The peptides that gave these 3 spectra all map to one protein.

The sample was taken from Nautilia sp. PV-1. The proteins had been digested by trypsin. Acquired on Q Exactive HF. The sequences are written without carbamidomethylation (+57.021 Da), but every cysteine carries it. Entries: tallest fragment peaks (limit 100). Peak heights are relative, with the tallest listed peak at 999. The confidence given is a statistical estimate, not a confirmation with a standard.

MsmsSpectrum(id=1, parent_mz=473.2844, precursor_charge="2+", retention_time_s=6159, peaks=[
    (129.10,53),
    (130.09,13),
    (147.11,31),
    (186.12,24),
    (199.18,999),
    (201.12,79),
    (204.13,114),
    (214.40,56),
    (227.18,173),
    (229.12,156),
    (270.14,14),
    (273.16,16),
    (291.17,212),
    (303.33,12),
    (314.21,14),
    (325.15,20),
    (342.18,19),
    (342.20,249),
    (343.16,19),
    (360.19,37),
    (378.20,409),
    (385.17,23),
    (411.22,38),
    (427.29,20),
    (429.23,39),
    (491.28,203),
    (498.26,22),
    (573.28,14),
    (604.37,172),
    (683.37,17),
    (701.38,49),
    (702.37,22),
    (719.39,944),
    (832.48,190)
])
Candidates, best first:
  LIDLLSSGK (high, 99%)
Peak annotations: y1-H2O 129.10, y1-NH3 130.09, y1 147.11, y2-H2O 186.12, a2 199.18, int LS 201.12, y2 204.13, b2 227.18, int ID 229.12, y3-H2O 273.16, y3 291.17, a3 314.21, b3 342.20, y4-H2O 360.19, y4 378.20, int DLLS 429.23, y5 491.28, y6 604.37, y7-H2O 701.38, y7 719.39, y8 832.48

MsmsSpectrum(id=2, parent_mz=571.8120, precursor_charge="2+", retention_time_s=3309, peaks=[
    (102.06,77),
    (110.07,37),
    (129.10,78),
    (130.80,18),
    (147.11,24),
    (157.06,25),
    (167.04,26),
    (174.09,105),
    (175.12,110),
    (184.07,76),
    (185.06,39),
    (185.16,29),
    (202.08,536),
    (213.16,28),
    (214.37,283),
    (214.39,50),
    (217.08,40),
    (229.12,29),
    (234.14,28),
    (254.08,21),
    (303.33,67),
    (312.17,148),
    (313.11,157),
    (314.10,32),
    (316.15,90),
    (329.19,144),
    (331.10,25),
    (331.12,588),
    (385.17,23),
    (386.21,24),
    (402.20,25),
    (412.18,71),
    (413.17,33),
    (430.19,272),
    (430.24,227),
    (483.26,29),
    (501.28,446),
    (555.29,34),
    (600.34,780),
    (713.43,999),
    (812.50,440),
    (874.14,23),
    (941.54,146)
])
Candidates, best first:
  NSEVIVATPGR (high, 99%)
Peak annotations: immonium E 102.06, a2 174.09, y1 175.12, b2-H2O 184.07, b2-NH3 185.06, int VI-CO 185.16, b2 202.08, int VI 213.16, int SE 217.08, int EV 229.12, y3-NH3 312.17, b3-H2O 313.11, b3-NH3 314.10, int SEV 316.15, y3 329.19, b3 331.12, a4 402.20, b4-H2O 412.18, b4-NH3 413.17, b4 430.19, y4 430.24, y5-H2O 483.26, y5 501.28, y6 600.34, y7 713.43, y8 812.50, y9 941.54

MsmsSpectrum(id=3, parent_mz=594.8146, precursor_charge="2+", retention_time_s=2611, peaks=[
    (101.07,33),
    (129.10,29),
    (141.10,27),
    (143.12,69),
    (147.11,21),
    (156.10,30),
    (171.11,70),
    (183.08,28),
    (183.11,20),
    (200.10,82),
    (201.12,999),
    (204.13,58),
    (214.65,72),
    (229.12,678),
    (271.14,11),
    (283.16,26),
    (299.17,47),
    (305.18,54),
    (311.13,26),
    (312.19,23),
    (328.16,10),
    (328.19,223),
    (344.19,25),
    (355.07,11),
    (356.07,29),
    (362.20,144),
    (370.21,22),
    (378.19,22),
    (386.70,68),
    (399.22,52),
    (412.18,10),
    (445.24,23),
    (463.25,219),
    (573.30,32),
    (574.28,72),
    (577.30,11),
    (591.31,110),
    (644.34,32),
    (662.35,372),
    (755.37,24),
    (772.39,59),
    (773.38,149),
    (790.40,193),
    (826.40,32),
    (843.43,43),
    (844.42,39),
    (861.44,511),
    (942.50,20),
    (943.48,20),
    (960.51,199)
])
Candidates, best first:
  DIVAQAQTGTGK (high, 99%)
Peak annotations: immonium Q 101.07, y1-H2O 129.10, int VA-CO 143.12, y1 147.11, int VA 171.11, int AQ 200.10, a2 201.12, y2 204.13, b2 229.12, int AQA 271.14, int VAQ 299.17, y3 305.18, int QAQ 328.16, b3 328.19, y4-H2O 344.19, y4 362.20, int VAQA 370.21, y8-H2O++ 386.70, b4 399.22, y5-H2O 445.24, y5 463.25, y6-H2O 573.30, y6-NH3 574.28, y6 591.31, y7-H2O 644.34, y7 662.35, y8-H2O 772.39, y8-NH3 773.38, y8 790.40, y9-H2O 843.43, y9-NH3 844.42, y9 861.44, y10-H2O 942.50, y10-NH3 943.48, y10 960.51

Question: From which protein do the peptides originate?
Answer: ATP-dependent RNA helicase DeaD (NAMH_1555, B9L6F6, Nautilia profundicola).

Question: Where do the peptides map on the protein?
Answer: DIVAQAQTGTGK (40-51), NSEVIVATPGR (115-125), LIDLLSSGK (126-134).

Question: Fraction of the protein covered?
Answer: covered=32; length=467 residues; coverage=7%